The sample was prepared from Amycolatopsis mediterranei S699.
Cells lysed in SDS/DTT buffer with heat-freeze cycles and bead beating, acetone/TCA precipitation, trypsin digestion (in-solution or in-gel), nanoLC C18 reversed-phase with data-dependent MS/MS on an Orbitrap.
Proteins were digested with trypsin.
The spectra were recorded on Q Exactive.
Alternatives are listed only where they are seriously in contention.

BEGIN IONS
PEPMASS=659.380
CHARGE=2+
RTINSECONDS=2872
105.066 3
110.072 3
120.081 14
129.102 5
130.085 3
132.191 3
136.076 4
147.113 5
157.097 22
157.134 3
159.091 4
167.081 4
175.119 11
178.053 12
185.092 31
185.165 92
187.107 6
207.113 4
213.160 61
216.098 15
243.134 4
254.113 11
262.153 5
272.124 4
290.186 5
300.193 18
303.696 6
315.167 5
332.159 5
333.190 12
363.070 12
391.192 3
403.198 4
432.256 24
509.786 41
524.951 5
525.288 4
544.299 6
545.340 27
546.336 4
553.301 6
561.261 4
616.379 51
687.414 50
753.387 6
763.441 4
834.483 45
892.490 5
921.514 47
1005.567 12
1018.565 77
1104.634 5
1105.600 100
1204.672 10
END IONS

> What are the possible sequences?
{"IVSPSFAALVASR": "99%"}

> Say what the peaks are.
120.081 imm(F) | 157.097 internal SP-CO | 167.081 internal SP-H2O | 175.119 y1 | 185.092 internal SP | 185.165 a2 | 187.107 internal VS | 213.160 b2 | 254.113 internal SPS-H2O | 262.153 y2 | 272.124 internal SPS | 300.193 b3 | 332.159 internal PSF | 333.190 y3 | 403.198 internal PSFA | 432.256 y4 | 509.786 y10^2+ | 544.299 y11-H2O^2+ | 545.340 y5 | 553.301 y11^2+ | 616.379 y6 | 687.414 y7 | 834.483 y8 | 921.514 y9 | 1018.565 y10 | 1105.600 y11 | 1204.672 y12
Apparently also in the isolation window: SQVLETVQLFR/2 at m/z 660.37, with 216.098 b2 | 315.167 b3 | 763.441 y6 | 892.490 y7 | 1005.567 y8 | 1104.634 y9